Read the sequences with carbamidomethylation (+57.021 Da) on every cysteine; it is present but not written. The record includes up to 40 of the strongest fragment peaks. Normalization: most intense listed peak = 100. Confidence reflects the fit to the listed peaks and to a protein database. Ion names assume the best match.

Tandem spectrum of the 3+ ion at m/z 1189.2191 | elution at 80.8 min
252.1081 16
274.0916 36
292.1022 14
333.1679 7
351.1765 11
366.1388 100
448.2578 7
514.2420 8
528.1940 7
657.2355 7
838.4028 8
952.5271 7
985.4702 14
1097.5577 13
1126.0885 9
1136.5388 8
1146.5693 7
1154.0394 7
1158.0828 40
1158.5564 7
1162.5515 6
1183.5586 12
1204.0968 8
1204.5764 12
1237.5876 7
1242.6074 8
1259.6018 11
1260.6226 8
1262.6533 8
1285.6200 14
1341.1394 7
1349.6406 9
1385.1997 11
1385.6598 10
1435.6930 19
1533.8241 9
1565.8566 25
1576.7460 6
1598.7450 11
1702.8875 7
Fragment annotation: 448.2578 -> y4+; 1154.0394 -> y20++; 252.1081 -> b2+ +HN; 351.1765 -> b3+ +V; 514.2420 -> b4+ +Y; 1158.5564 -> b10+; 1259.6018 -> b11+ +T; 333.1679 -> b3-H2O+
Proposed peptide: HNVYIN(-17.03)GITYTPVSSTNEKDM(+15.99)YSFLEDMGLK (confidence 30%)

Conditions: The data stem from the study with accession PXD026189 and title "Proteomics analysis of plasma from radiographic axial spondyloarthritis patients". The sample analysed here came from Homo sapiens. Plasma depleted of six abundant proteins (Hu6 affinity cartridge), short SDS-PAGE migration, single band excised, trypsin digestion, label-free LC-MS/MS on Q Exactive HF. Conditions of this sample: material: depleted plasma; time: baseline; treatment: none (pre-treatment); clinical group: axial spondyloarthritis, responder. Peptides were generated by digestion with trypsin. Instrument: Q Exactive HF.